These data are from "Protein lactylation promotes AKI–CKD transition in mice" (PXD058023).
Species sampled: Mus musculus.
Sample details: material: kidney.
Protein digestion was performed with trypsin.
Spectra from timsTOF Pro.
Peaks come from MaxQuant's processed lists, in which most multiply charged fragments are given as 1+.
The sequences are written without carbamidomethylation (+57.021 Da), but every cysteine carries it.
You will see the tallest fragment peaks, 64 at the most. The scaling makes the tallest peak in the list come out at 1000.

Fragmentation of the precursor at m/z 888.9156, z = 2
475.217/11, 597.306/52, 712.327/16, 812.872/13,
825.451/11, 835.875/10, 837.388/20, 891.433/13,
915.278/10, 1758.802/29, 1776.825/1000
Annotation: 597.306 y5+, 712.327 y6+ +D, 475.217 b3+ +MK[hydroxyisobutyryl]E, 1776.825 prec+
Possible peptides:
#1 MK[hydroxyisobutyryl]EYGEQIDPSTHR - uncertain
Neutral mass: 1775.817 Da